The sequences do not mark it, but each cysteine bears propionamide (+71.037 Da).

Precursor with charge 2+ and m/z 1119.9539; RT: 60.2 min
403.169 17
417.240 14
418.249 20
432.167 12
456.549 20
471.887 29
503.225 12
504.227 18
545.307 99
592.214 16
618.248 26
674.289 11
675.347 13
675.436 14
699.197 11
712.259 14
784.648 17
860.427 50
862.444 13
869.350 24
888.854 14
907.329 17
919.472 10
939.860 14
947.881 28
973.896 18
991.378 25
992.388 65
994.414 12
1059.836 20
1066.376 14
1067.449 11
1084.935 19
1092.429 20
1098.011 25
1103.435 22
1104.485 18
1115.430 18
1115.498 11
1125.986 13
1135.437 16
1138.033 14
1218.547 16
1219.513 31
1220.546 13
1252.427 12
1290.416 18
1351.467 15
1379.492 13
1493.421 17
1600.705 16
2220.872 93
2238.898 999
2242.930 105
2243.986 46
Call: AWSTGDCDNGGDEWEQEIR
Match probability: 90%
Matched intensity: 59%
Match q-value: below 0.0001
Residues whose order the peaks leave open: A1-W2, T4-G5, C7-D8, D12-E13, W14-E15, E17-R19
Fragment matches:
417.240 → y3
545.307 → y4
860.427 → y6
1104.485 → y8
1218.547 → y10
947.881 → y16++
991.378 → y17++
503.225 → b5
618.248 → b6
907.329 → b8
1379.492 → b13
888.854 → y15-NH3++
2238.898 → prec

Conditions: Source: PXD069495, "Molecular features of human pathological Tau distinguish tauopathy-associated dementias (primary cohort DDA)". The biological source of the sample is Homo sapiens. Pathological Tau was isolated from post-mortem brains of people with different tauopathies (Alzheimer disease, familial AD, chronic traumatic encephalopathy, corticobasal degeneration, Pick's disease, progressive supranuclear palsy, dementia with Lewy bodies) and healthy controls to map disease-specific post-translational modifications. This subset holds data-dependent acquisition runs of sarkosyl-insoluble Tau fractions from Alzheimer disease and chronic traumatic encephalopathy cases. Experimental condition: material: cerebral cortex; clinical group: Alzheimer disease; extract: sarkosyl-insoluble fraction. Cleaved with trypsin. The mass spectrometer was timsTOF Pro.